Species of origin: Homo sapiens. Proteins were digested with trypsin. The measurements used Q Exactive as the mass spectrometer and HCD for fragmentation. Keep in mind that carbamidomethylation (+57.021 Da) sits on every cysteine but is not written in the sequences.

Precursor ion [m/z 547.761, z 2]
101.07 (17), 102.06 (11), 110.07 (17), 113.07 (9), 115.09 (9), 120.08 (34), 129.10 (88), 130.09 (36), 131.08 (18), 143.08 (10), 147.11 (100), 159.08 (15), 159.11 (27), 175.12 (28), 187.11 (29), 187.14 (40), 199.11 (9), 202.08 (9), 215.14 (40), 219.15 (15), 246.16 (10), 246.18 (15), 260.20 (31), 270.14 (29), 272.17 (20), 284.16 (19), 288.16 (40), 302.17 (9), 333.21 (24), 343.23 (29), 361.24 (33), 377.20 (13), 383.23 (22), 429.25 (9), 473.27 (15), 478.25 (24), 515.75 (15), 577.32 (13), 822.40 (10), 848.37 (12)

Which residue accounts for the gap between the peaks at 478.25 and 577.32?
The spacing comes out at 99.07. That corresponds to valine (V), residue mass 99.07.

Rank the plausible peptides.
ASNNMVTTEK - 0.99

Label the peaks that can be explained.
| m/z | ion |
|---|---|
| 102.06 | E immonium |
| 129.10 | y1-H2O |
| 130.09 | y1-NH3 |
| 131.08 | a2 |
| 147.11 | y1 |
| 159.08 | b2 |
| 284.16 | internal VTT-H2O |
| 302.17 | internal VTT |
| 377.20 | y3 |
| 478.25 | y4 |
| 577.32 | y5 |
| 822.40 | y7 |

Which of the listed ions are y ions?
y1, y3, y4, y5 and y7.

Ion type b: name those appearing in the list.
b2.

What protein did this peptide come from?
Double-stranded RNA-specific adenosine deaminase (ADAR, P55265), residues 399 to 408.